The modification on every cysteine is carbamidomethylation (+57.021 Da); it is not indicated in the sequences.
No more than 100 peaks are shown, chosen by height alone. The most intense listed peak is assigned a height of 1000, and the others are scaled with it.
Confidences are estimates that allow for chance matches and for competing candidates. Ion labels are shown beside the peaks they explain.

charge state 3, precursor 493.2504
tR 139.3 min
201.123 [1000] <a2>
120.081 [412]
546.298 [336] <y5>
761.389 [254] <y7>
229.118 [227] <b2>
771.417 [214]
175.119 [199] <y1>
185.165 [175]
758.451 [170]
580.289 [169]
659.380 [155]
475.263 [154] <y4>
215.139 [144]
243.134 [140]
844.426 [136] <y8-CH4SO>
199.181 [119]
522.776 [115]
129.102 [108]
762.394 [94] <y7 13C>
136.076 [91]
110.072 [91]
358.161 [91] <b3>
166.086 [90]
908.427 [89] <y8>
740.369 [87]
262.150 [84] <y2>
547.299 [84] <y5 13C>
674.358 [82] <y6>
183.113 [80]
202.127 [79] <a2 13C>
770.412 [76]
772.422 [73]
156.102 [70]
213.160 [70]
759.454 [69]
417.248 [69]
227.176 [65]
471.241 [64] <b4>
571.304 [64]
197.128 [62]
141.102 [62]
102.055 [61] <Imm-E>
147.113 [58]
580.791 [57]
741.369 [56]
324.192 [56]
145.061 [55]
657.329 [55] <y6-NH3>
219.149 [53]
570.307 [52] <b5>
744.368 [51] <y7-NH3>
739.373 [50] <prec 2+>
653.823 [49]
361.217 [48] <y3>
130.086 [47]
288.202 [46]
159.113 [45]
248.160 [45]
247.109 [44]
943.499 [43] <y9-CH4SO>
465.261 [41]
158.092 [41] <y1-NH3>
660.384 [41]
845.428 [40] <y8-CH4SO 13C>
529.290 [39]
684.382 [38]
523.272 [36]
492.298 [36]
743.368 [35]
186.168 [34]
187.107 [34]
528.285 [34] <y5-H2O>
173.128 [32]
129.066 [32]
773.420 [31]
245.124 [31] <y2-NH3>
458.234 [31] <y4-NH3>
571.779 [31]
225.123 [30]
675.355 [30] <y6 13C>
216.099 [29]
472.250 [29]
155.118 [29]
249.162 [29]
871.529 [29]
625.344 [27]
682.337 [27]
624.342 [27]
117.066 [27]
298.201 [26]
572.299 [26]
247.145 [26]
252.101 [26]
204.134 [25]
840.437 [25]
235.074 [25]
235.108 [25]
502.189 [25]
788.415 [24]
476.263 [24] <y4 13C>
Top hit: DIELVM(+15.99)SQANVSR
Reliability: 0.99
Theoretical neutral mass: 1476.7242 Da
Explained intensity: 43%
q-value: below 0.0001
Taxon: Danio rerio
Observed mass: 1476.729 Da
Order not shown by the fragments: D1-I2

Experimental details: The sample was obtained from Danio rerio. Recorded for this sample: material: whole brain homogenate. The peptides result from digestion with trypsin. Spectra were acquired on Q Exactive.